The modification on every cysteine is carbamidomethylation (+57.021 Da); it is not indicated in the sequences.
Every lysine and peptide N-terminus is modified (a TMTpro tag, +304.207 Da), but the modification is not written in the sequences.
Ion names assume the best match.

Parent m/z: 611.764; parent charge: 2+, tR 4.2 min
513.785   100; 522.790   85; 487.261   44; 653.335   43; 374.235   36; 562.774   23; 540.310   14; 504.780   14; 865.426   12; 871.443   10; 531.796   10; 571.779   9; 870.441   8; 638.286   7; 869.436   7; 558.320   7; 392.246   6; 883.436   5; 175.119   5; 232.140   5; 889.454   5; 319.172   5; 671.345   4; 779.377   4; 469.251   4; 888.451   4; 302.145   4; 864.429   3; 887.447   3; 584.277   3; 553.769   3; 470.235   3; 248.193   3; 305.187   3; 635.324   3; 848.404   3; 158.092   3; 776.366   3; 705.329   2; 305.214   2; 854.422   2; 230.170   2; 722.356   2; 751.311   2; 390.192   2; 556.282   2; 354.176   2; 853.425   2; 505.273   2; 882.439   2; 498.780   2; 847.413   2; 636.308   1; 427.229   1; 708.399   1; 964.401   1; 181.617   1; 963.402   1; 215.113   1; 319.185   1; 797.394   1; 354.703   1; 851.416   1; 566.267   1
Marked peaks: 175.12 is y1; 232.14 is y2; 319.17 is y3; 487.26 is y5; 751.31 is y7; 158.09 is y1-NH3; 215.11 is y2-NH3; 302.15 is y3-NH3; 469.25 is y5-H2O; 470.24 is y5-NH3; 556.28 is y6-H3PO4; 653.34 is y7-H3PO4; 638.29 is b3-H3PO4; 562.77 is precursor-H3PO4²⁺; 305.21 is intact tag
Possible identities:
- S(+79.97)PS(+79.97)PASGR | very strong
Modified residues: phosphorylation on S1 and phosphorylation on S3; Monoisotopic mass: 1221.5117 Da; Bonds covered: 5 of 7; Source protein: Serine/arginine repetitive matrix protein 2 (SRRM2, Q9UQ35); Neutral mass: 1221.513 Da; Stretches of unproven order: P2-S3, P4-A5

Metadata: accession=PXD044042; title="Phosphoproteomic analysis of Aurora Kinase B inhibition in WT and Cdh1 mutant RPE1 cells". The sample comes from Homo sapiens. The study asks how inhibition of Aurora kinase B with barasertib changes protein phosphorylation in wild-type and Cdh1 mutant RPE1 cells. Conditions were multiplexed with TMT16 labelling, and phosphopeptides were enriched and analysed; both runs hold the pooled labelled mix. Recorded for this sample: strain: RPE1; material: cells; tmt mix: wild type and Cdh1 mutant, barasertib and untreated. Proteins were proteolysed with trypsin. MS/MS on Orbitrap Eclipse, fragmentation by HCD.